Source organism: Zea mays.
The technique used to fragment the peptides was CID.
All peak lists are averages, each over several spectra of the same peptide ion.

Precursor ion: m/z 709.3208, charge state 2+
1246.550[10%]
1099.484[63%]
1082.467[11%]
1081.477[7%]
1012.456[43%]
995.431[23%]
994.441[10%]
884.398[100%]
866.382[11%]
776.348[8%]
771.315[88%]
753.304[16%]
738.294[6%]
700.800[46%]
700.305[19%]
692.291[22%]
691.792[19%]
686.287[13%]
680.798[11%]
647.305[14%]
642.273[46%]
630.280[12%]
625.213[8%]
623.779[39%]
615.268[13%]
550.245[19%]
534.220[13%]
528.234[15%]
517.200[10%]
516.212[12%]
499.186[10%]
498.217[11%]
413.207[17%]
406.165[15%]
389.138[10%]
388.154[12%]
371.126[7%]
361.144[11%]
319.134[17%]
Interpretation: GNFSQLENDHEK (confident, 99%)
Modifications: none | Formula: C59H88N18O23 | Calculated mass: 1416.6270 Da
Peaks accounted for:
1246.550[10%] "y10"
1099.484[63%] "y9"
1082.467[11%] "y9-NH3"
1081.477[7%] "y9-H2O"
1012.456[43%] "y8"
995.431[23%] "y8-NH3"
994.441[10%] "y8-H2O"
884.398[100%] "y7"
866.382[11%] "y7-H2O"
776.348[8%] "b7"
771.315[88%] "y6"
753.304[16%] "y6-H2O"
738.294[6%] "?"
700.800[46%] "precursor-NH3^2+"
700.305[19%] "precursor-H2O^2+"
692.291[22%] "?"
691.792[19%] "?"
686.287[13%] "?"
680.798[11%] "y11^2+"
647.305[14%] "b6"
642.273[46%] "y5"
630.280[12%] "b6-NH3"
625.213[8%] "?"
623.779[39%] "y10^2+"
615.268[13%] "y10-NH3^2+"
550.245[19%] "y9^2+"
534.220[13%] "b5"
528.234[15%] "y4"
517.200[10%] "b5-NH3"
516.212[12%] "b5-H2O"
499.186[10%] "?"
498.217[11%] "y8-NH3^2+"
413.207[17%] "y3"
406.165[15%] "b4"
389.138[10%] "b4-NH3"
388.154[12%] "b4-H2O"
371.126[7%] "?"
361.144[11%] "?"
319.134[17%] "b3"